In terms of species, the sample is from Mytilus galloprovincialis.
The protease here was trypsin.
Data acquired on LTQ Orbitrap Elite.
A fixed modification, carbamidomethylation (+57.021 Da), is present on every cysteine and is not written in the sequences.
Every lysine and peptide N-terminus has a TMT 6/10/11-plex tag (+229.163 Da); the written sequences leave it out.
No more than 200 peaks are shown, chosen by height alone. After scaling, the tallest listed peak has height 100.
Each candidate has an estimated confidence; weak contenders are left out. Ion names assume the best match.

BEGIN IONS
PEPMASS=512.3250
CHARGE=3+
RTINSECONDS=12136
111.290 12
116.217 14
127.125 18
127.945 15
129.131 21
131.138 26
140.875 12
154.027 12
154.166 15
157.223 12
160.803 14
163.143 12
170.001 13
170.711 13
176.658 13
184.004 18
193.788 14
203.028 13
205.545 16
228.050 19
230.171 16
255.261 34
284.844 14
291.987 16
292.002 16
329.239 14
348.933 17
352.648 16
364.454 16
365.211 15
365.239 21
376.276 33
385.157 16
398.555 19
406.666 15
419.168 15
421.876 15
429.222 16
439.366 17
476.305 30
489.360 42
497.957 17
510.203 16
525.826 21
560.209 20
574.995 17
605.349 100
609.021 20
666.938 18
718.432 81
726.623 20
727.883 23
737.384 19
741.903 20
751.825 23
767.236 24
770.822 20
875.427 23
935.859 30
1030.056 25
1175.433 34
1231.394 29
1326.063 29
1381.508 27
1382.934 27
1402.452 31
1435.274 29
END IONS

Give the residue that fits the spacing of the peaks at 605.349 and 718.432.
The distance between the peaks is 113.083, which fits the residue mass of leucine or isoleucine (L/I), 113.084.

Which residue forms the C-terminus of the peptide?
Lysine (K)

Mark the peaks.
| m/z | ion |
|---|---|
| 376.276 | y1 +K |
| 489.360 | y2 +L |
| 329.239 | b1 +V |
| 476.305 | b2 +F |
| 605.349 | b3 +E |
| 718.432 | b4 +L |
| 230.171 | cleaved tag |
| 127.125 | reporter |
| 129.131 | reporter |
| 131.138 | reporter |

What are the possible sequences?
VFELLSQLK
Reliability: near certain, 98%